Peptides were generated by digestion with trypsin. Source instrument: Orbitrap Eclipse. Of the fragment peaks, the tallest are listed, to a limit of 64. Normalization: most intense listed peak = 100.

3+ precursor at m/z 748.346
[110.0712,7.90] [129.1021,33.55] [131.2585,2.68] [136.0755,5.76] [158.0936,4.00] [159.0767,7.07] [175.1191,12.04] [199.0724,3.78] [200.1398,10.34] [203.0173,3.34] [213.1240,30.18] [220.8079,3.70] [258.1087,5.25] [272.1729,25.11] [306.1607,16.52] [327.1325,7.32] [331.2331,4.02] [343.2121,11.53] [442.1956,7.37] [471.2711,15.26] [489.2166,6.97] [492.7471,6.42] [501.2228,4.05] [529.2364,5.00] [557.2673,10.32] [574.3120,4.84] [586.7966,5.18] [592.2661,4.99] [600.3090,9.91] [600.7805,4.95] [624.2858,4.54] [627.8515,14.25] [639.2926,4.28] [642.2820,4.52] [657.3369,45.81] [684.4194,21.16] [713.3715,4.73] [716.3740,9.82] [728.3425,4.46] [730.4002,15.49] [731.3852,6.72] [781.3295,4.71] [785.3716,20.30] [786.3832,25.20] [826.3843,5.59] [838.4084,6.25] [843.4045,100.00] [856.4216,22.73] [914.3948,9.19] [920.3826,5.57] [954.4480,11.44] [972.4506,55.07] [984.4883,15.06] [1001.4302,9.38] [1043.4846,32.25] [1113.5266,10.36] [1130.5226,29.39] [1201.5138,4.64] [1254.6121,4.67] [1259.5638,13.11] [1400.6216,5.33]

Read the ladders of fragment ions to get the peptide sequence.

The uncharged mass of the precursor at m/z 748.346 (3+) is 2242.016 Da.

We read the y series from the C-terminus, starting from water plus a proton (19.018):
y1 175.1191: +156.1013 = R
y2 272.1729: +97.0538 = P
y3 343.2121: +71.0392 = A
y4 471.2711: +128.0590 = Q
y5 600.3090: +129.0379 = E
y6 657.3369: +57.0279 = G
y7 786.3832: +129.0463 = E
y8 843.4045: +57.0213 = G
y9 972.4506: +129.0461 = E
y10 1043.4846: +71.0340 = A
y11 1130.5226: +87.0380 = S
y12 1259.5638: +129.0412 = E
Subtract the last y ion from the whole peptide (MH+): 983.46 = a gap of unknown composition

b series read N-terminus first; origin at a proton (1.007):
b2 200.1398: +199.1325 = a gap that fits A + K (order open)
b? 785.3716: +585.2318 = a gap of unknown composition
b? 856.4216: +71.0500 = A
b? 984.4883: +128.0667 = Q
b? 1113.5266: +129.0383 = E
b? 1400.6216: +287.0950 = a gap of unknown composition

Reading, N- to C-terminus: (199.1325 Da)(585.2318 Da)AQESAEGEGEQAPR (unresolved stretches are given as masses).

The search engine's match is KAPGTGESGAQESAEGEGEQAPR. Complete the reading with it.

199.1325 = KA (calculated 199.132)
585.2318 = PGTGESG (calculated 585.239)
Whole peptide: calculated 2242.010 Da, measured 2242.016.

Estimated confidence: very strong
Fragment assignments: 175.1191 y1 +R; 272.1729 y2 +P; 343.2121 y3 +A; 471.2711 y4 +Q; 600.3090 y5 +E; 657.3369 y6 +G; 786.3832 y7 +E; 843.4045 y8 +G; 972.4506 y9 +E; 1043.4846 y10 +A; 1130.5226 y11 +S; 1259.5638 y12 +E; 200.1398 b2 +KA; 785.3716 b9; 856.4216 b10 +A; 984.4883 b11 +Q; 492.7471 b11++; 1113.5266 b12 +E; 557.2673 b12++; 600.7805 b13++ +S; 1400.6216 b15 +AE; 158.0936 y1-NH3; 826.3843 y8-NH3; 954.4480 y9-H2O; 838.4084 b10-H2O; 592.2661 b13-NH3++; 159.0767 internal GT; 258.1087 internal QE; 442.1956 internal PGTGE